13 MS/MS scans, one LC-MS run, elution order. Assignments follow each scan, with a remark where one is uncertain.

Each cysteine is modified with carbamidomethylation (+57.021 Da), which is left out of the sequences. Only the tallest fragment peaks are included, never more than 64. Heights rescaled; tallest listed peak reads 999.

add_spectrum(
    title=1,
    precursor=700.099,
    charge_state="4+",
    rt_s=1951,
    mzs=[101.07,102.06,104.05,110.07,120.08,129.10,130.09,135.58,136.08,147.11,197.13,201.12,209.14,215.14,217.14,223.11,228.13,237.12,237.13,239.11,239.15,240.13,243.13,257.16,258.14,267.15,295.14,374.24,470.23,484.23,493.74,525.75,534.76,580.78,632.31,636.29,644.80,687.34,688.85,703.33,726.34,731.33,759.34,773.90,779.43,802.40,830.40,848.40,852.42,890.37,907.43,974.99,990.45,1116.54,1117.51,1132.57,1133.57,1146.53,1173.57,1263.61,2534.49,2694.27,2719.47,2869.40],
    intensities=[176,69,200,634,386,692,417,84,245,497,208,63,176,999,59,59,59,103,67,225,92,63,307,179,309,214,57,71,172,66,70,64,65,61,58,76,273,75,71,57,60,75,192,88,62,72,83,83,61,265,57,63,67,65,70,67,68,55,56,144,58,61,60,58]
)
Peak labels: y1 +K 147.11; y3 +VQ 374.24; y11 1132.57; y12 +M 1263.61; y12 2+ 632.31; y13 2+ +I 688.85; y15 2+ +GL 773.90; b2 +EL 243.13; b7 848.40; y1-H2O 129.10; y1-NH3 130.09; y2-H2O 257.16; y2-NH3 258.14; b6-H2O 731.33; b7-H2O 830.40; b8-H2O 2+ 484.23; b9-H2O 2+ 534.76; b11-H2O 2+ 644.80; a1 102.06; a2 215.14; int(HV-CO) 209.14; int(VQ) 228.13; int(HV) 237.13; int(TH) 239.11; Imm-Q 101.07; Imm-M 104.05; Imm-H 110.07; Imm-Y 136.08; y11 isotope 1133.57
Interpretation: ELMTHHVHTYGLIMGGSNRSAEVQK picked at isotope +2
Confidence: probable
Calculated mass: 2794.3643 Da; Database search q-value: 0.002; Protein match: ATP-dependent RNA helicase DDX18 (Ddx18, Q8K363)

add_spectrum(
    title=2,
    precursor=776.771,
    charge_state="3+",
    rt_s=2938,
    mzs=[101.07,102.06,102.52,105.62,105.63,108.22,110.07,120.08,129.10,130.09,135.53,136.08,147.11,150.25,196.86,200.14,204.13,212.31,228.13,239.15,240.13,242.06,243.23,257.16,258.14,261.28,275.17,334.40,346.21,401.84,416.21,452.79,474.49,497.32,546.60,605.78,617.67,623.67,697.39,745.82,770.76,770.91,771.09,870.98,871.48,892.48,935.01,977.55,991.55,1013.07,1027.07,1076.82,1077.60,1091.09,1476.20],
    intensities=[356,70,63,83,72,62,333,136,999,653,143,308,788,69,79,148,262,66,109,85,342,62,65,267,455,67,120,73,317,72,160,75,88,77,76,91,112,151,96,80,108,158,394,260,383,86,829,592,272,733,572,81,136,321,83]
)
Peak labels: y1 +K 147.11; y2 +Q 275.17; y3 +A 346.21; b2 +NL 228.13; b4 +LR 497.32; b13 2+ 697.39; b16 2+ +ALY 870.98; b17 2+ +Q 935.01; b18 2+ +L 991.55; b19 2+ +A 1027.07; b20 2+ +Q 1091.09; y1-H2O 129.10; y1-NH3 130.09; y2-H2O 257.16; y2-NH3 258.14; a2 200.14; precursor-NH3 3+ 770.76; Imm-Q 101.07; Imm-H 110.07; Imm-Y 136.08; precursor-NH3 3+ isotope 771.09; b16 2+ isotope 871.48
Interpretation: NLLRTHTTAASARALYQLAQK picked at isotope +1
Confidence: probable
Calculated mass: 2326.2870 Da; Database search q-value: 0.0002; Protein match: Phenylalanine--tRNA ligase alpha subunit (Farsa, Q8C0C7)

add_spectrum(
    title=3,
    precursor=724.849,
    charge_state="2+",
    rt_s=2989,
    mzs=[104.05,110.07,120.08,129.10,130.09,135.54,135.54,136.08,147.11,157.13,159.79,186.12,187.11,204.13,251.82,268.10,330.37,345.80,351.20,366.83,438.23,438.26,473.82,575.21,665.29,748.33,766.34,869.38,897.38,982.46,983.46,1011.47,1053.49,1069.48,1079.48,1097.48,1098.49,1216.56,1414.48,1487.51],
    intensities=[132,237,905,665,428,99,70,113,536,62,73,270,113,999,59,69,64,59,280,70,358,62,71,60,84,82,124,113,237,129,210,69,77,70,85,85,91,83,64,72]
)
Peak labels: y1 +K 147.11; y2 +G 204.13; y3 +F 351.20; y4 +S 438.23; b5 665.29; b6 +T 766.34; b7 +M 897.38; b9 +LS 1097.48; y1-H2O 129.10; y1-NH3 130.09; y2-H2O 186.12; y2-NH3 187.11; b6-H2O 748.33; b9-H2O 1079.48; a7 869.38; Imm-M 104.05; Imm-F 120.08; Imm-Y 136.08; b9 isotope 1098.49
Interpretation: ERSYETMLSFGK picked at isotope +1
Confidence: secure
Calculated mass: 1446.6813 Da; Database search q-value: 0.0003; Protein match: Receptor expression-enhancing protein 4 (Reep4, Q8K072)

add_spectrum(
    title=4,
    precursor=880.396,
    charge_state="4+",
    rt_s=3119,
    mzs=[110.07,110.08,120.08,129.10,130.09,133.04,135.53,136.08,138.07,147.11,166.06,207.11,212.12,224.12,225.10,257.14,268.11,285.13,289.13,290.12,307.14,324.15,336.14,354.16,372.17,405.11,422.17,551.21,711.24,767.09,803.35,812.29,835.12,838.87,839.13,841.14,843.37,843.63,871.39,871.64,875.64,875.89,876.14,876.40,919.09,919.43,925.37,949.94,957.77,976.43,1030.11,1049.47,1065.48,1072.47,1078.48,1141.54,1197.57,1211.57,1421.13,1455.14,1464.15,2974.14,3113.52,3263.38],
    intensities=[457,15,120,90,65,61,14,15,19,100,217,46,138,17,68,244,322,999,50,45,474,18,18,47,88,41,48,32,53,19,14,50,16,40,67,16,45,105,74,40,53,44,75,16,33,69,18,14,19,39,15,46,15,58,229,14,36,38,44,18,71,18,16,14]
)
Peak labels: y1 +K 147.11; y2 +C 307.14; y3 +D 422.17; y4 +E 551.21; y5 +C 711.24; y6 +T 812.29; y7 +L 925.37; y12 2+ 803.35; y22 3+ 876.40; y23 3+ +Q 919.09; y26 3+ +FED 1049.47; y27 3+ +S 1078.48; y28 4+ +H 843.37; b2 +FH 285.13; b3 +S 372.17; y1-H2O 129.10; y1-NH3 130.09; y2-H2O 289.13; y2-NH3 290.12; b3-H2O 354.16; a2 257.14; precursor-H2O 4+ 875.64; precursor-NH3 4+ 875.89; int(HS) 225.10; int(CED) 405.11; Imm-H 110.07; Imm-F 120.08; Imm-C(cam) 133.04; y28 4+ isotope 843.63; precursor-NH3 4+ isotope 876.14; y23 3+ isotope 919.43
Interpretation: FHSFEDQLRGAGFGPEHNRHCLLTCEDCK picked at isotope +1
Confidence: probable
Calculated mass: 3516.5510 Da; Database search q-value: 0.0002; Protein match: OCIA domain-containing protein 2 (Ociad2, Q9D8W7)

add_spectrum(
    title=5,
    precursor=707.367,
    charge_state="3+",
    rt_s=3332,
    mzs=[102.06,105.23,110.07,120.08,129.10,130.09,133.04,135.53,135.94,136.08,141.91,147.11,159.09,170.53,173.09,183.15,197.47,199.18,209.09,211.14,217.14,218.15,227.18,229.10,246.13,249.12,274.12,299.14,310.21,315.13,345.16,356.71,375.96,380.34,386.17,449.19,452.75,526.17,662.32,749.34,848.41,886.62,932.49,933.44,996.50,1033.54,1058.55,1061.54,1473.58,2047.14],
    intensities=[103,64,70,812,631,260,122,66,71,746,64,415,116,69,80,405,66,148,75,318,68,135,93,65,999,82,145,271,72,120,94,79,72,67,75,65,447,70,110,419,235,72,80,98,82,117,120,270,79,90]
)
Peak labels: y1 +K 147.11; y2 +A 218.15; y5 +WEE 662.32; y6 +S 749.34; y7 +V 848.41; y9 +PL 1058.55; b6 2+ 356.71; b8 +GY 932.49; b9 +E 1061.54; y1-H2O 129.10; y1-NH3 130.09; a9 1033.54; int(PLV) 310.21; Imm-E 102.06; Imm-Y 136.08; Imm-W 159.09
Interpretation: KAQRDLGYEPLVSWEEAK picked at isotope +1
Confidence: probable
Calculated mass: 2118.0746 Da; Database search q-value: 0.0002

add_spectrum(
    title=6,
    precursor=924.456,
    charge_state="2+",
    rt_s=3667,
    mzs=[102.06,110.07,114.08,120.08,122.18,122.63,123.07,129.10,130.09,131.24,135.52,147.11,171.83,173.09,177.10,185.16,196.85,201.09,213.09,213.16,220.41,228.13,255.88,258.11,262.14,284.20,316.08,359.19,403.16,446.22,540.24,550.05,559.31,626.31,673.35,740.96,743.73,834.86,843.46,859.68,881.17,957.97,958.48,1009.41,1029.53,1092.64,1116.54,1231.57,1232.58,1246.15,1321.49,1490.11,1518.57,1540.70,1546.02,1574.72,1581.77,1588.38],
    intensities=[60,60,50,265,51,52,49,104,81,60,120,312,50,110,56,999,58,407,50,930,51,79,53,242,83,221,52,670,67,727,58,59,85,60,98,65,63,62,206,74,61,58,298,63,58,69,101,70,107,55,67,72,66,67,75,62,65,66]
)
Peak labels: y1 +K 147.11; y2 +D 262.14; y3 +P 359.19; y4 +S 446.22; y5 +I 559.31; y6 +N 673.35; y8 +GI 843.46; y9 +N[Deamidated] 958.48; y11 +SA 1116.54; y12 +D 1231.57; b2 +LV 213.16; b3 +A 284.20; y1-H2O 129.10; y1-NH3 130.09; a2 185.16; int(AE-CO) 173.09; int(AE) 201.09; int(PD) 213.09; int(IN) 228.13; int(AEG) 258.11; Imm-E 102.06; Imm-F 120.08
Interpretation: LVAEGFDSAN[Deamidated]GINISPDK
Confidence: secure
Calculated mass: 1846.8949 Da; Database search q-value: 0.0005; Protein match: Serum paraoxonase/arylesterase 2 (Pon2, Q62086)

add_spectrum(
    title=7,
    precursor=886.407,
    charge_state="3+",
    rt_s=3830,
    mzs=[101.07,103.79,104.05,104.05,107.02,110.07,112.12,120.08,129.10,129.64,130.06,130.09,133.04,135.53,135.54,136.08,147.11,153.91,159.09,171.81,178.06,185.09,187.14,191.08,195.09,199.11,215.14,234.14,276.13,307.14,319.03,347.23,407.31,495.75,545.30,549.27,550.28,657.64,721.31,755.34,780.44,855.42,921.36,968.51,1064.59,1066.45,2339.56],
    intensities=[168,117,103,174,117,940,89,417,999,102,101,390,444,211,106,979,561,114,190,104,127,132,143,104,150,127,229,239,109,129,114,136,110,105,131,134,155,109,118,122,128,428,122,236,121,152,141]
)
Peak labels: y1 +K 147.11; y2 +S 234.14; y3 +L 347.23; y8 855.42; y9 +I 968.51; b9 1066.45; y1-H2O 129.10; y1-NH3 130.09; Imm-Q 101.07; Imm-M 104.05; Imm-C(cam) 133.04; Imm-Y 136.08; Imm-W 159.09
Interpretation: YWCRQGASGM[Oxidation]CTTLISSNGYLSK picked at isotope +1
Confidence: probable
Calculated mass: 2655.1880 Da; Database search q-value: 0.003; Protein match: Polymeric immunoglobulin receptor (Pigr, O70570)

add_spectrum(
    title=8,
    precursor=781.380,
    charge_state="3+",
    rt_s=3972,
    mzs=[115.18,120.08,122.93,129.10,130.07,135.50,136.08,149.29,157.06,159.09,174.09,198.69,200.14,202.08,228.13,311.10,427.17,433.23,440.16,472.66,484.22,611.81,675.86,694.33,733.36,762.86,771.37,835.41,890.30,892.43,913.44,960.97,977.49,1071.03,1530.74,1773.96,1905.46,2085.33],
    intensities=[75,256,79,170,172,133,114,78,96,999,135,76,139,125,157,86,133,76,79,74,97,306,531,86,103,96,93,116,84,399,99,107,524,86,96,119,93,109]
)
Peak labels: y11 2+ 675.86; y12 2+ +D 733.36; y14 2+ +FG 835.41; y15 2+ +N 892.43; y17 2+ +GL 977.49; b2 +NS 202.08; y1-H2O 129.10; b4-H2O 427.17; a2 174.09; int(LN-CO) 200.14; int(LN) 228.13; Imm-F 120.08; Imm-Y 136.08; Imm-W 159.09
Interpretation: NSWGLNFGDQGYIRMARNNK picked at isotope +1
Confidence: probable
Calculated mass: 2340.1182 Da; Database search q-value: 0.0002; Protein match: Cathepsin S (Ctss, O70370)

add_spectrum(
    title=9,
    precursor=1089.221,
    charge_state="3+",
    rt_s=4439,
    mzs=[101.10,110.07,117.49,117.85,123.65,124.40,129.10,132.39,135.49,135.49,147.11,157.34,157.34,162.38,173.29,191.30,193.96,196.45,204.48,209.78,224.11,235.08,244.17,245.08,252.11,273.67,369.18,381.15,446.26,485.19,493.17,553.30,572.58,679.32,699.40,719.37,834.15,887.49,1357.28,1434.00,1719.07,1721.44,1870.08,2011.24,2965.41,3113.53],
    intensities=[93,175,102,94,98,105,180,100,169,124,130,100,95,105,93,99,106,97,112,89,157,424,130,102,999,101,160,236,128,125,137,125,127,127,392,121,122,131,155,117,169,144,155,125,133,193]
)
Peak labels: y1 +K 147.11; y4 +DLA 446.26; y7 +PGV 699.40; y9 +ST 887.49; b2 +NH 252.11; b3 +E 381.15; y1-H2O 129.10; b2-NH3 235.08; b4-NH3 493.17; a2 224.11; int(PGVD) 369.18; int(PGVDLA) 553.30; Imm-H 110.07
Interpretation: NHEEEITALRSQVGGQVSVEVDSTPGVDLAK picked at isotope +1
Confidence: uncertain

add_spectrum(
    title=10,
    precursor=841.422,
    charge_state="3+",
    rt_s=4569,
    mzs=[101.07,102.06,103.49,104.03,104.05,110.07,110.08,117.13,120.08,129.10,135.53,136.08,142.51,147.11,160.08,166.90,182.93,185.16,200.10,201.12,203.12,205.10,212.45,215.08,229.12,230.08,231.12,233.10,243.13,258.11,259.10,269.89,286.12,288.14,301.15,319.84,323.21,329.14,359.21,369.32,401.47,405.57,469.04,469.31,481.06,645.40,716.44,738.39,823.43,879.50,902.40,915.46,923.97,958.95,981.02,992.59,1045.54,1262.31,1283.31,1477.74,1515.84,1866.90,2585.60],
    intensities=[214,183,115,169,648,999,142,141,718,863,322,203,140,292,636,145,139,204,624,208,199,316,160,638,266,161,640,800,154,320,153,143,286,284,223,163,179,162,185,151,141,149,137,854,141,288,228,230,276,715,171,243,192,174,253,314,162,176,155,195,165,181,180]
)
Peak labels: y1 +K 147.11; y6 645.40; y6 2+ 323.21; y7 +A 716.44; y8 +Y 879.50; y9 +L 992.59; y14 2+ 738.39; y16 2+ +GI 823.43; y19 2+ +LSN[Deamidated] 981.02; y20 2+ +E 1045.54; b2 +MT 233.10; y1-H2O 129.10; y18-H2O 2+ 915.46; b2-H2O 215.08; b3-H2O 286.12; a2 205.10; int(TAQ) 301.15; int(AQE) 329.14; Imm-Q 101.07; Imm-E 102.06; Imm-M 104.05; Imm-H 110.07; Imm-Y 136.08
Interpretation: MTAQELSN[Deamidated]GISDSGHLYAALRASK picked at isotope +1
Confidence: favoured
Runners-up: MTAQELSNGISDSGHLYAALRASK picked at isotope +2 - outside chance
Either deamidation, or the instrument picked a heavier isotope.
Protein match: Presequence protease, mitochondrial (Pitrm1, Q8K411)

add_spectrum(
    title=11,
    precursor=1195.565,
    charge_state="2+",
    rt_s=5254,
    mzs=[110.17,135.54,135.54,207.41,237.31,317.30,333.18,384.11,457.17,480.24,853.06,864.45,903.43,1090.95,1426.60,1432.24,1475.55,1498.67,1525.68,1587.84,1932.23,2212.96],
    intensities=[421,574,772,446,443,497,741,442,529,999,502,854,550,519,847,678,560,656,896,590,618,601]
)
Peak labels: y3 +GEK 333.18; y4 +F 480.24; y8 864.45; b8 903.43; b12 1426.60; b13 +V 1525.68
Interpretation: CSIASRIDCFSEVPTSVFGEK picked at isotope +1
Confidence: probable
Calculated mass: 2388.1090 Da; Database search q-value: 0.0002; Protein match: Nucleolar protein 56 (Nop56, Q9D6Z1)

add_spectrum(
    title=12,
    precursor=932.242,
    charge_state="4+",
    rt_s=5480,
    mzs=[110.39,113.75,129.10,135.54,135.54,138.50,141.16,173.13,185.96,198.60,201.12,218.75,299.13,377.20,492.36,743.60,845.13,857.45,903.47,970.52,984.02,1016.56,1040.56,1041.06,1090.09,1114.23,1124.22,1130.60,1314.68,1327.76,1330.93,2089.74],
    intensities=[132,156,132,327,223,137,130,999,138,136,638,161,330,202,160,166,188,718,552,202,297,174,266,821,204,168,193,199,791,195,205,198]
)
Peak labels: y3 +TEK 377.20; y8 903.47; y9 +I 1016.56; y10 +N 1130.60; y12 +PS 1314.68; b2 +TV 201.12; b16 2+ 857.45; b19 2+ +GPV 984.02; b20 2+ +L 1040.56; b21 2+ +V 1090.09; y1-H2O 129.10; a2 173.13; int(PSN) 299.13; b20 2+ isotope 1041.06
Interpretation: TVTSATIVYHLARQGN[Deamidated]GPVLVCAPSNIAVDQLTEK picked at isotope +2
Confidence: probable
Calculated mass: 3722.9302 Da; Protein match: Regulator of nonsense transcripts 1 (Upf1, Q9EPU0)

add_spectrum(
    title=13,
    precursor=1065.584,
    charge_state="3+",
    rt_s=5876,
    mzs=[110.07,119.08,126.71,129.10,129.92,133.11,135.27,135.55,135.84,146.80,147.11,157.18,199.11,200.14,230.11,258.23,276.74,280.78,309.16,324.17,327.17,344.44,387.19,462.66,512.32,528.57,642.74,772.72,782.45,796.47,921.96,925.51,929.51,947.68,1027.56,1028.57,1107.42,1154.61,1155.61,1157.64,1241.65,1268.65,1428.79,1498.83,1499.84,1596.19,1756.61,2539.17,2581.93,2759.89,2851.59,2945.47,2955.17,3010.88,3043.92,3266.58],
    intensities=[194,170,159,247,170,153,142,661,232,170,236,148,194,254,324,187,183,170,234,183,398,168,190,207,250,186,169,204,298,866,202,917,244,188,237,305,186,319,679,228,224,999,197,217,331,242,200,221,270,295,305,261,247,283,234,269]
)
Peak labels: y1 +K 147.11; y7 782.45; y8 +F 929.51; y9 +V 1028.57; y14 1498.83; b4 512.32; b7 +QGV 796.47; b8 +E 925.51; b10 +TQ 1154.61; b11 +N 1268.65; y1-H2O 129.10; int(GTA) 230.11; int(PTQ-H2O) 309.16; int(PTQ) 327.17; int(GVET) 387.19; Imm-H 110.07; b10 isotope 1155.61; y14 isotope 1499.84
Interpretation: RLLEQGVETQNPTQVGTALQVFHNLGTLK picked at isotope +3
Confidence: probable
Calculated mass: 3190.7099 Da; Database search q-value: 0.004; Protein match: Conserved oligomeric Golgi complex subunit 5 (Cog5, Q8C0L8)

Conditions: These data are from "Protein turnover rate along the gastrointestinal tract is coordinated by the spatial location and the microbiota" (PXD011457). The material is from Mus musculus. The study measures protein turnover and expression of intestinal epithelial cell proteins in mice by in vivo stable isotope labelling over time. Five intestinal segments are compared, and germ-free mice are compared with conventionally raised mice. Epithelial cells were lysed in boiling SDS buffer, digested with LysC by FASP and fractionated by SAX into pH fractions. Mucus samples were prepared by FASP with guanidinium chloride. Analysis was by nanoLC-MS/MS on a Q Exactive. Conditions of this sample: fraction: SAX fraction pH 3. Spectra were acquired by HCD fragmentation.